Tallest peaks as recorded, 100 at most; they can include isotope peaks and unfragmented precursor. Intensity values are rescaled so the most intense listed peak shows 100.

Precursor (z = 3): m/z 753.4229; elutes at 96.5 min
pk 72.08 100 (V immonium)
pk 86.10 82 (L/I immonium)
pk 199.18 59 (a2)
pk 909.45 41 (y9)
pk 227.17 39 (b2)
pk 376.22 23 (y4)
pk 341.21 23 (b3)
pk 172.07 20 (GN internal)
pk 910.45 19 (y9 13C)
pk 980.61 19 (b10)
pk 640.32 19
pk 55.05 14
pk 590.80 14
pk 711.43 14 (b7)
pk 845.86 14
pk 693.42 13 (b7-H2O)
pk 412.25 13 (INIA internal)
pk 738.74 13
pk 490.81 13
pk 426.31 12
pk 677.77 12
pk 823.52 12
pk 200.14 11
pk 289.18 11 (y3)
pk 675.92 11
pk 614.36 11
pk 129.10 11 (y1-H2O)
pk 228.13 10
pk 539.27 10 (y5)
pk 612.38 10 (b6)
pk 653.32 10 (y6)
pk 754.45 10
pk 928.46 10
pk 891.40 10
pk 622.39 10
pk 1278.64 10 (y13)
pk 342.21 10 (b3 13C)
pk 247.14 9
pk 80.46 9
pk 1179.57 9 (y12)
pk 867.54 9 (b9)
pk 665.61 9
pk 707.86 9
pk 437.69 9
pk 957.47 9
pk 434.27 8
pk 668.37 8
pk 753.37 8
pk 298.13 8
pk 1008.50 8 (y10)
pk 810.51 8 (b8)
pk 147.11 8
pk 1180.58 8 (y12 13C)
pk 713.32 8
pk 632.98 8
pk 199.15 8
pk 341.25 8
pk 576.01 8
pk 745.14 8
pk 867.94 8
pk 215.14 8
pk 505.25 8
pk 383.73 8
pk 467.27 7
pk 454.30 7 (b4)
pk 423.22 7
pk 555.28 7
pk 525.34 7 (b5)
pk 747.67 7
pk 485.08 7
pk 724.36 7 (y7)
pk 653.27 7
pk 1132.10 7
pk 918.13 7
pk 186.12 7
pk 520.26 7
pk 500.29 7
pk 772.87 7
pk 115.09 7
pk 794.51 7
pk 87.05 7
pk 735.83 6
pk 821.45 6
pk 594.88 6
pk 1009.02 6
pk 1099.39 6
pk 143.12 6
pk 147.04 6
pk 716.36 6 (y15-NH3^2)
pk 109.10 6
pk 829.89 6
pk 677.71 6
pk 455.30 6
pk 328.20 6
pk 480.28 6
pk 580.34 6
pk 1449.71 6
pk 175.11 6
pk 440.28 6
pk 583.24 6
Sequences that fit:
1. IINIASVVGLVGNVGQANYSAAK, probability 99%
Mods: none | Error: +1.7 ppm | Matched intensity: 51% | Bonds covered: 17 of 22 | Neutral mass: 2257.247 Da | Residues whose order the peaks leave open: G12-N13, G15-Q16, A21-K23

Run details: Source organism: Morus alba. The sample: material: suspension culture cells; extract: total protein, phenol extraction, tryptic digest. Peptides were generated by digestion with trypsin. Spectra from 6550 iFunnel Q-TOF LC/MS, fragmentation method CID.